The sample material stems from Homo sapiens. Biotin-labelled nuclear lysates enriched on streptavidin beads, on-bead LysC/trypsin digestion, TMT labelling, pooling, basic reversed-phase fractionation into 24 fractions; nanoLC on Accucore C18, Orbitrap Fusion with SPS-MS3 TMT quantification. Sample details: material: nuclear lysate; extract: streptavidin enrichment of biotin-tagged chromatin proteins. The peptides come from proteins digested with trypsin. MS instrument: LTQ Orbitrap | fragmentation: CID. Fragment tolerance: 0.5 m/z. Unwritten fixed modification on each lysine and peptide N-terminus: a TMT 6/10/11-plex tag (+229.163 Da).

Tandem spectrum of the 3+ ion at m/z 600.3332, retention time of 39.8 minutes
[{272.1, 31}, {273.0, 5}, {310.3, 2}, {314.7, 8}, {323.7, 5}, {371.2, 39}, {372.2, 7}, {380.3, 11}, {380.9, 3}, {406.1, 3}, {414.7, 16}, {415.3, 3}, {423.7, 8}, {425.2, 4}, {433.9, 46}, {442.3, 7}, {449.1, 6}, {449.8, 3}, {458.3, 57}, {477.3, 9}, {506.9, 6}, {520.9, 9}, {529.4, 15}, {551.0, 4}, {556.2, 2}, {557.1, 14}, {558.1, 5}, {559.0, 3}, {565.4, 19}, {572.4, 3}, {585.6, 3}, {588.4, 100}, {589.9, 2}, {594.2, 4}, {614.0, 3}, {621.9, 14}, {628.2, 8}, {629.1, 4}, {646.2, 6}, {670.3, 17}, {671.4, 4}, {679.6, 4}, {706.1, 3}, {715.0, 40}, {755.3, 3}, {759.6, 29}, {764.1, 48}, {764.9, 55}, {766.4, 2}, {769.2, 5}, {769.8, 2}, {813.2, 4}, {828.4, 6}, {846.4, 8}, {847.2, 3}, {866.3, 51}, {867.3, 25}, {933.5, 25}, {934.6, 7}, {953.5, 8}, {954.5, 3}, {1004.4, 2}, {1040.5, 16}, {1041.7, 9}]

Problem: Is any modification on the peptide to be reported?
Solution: Modifications to report: none.

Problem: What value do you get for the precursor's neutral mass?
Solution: The value is 1797.978 Da, the product of (m/z − 1.00728) and 3.

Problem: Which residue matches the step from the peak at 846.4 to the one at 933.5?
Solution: A difference of 87.1 is observed; it matches serine (S), residue mass 87.0.

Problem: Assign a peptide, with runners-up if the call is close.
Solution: SNQSISSPVLDAVPR (99%)

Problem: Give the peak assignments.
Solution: 272.1 [y2]; 371.2 [y3]; 442.3 [y4]; 557.1 [y5]; 670.3 [y6]; 866.3 [y8]; 433.9 [y8^2+]; 953.5 [y9]; 477.3 [y9^2+]; 1040.5 [y10]; 520.9 [y10^2+]; 646.2 [b4]; 380.3 [b5^2+]; 846.4 [b6]; 423.7 [b6^2+]; 933.5 [b7]; 565.4 [b9^2+]; 621.9 [b10^2+]; 715.0 [b12^2+]; 764.9 [b13^2+]; 628.2 [b4-H2O]; 828.4 [b6-H2O]; 458.3 [b7-H2O^2+]; 372.2 [y3 iso1]; 558.1 [y5 iso1]; 629.1 [b4-H2O iso1]; 671.4 [y6 iso1]; 847.2 [b6 iso1]; 867.3 [y8 iso1]; 934.6 [b7 iso1]; 954.5 [y9 iso1]

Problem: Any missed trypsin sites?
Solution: Missed sites: 0.

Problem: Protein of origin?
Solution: Serine/arginine repetitive matrix protein 2 (SRRM2, Q9UQ35), residues 1398 to 1412.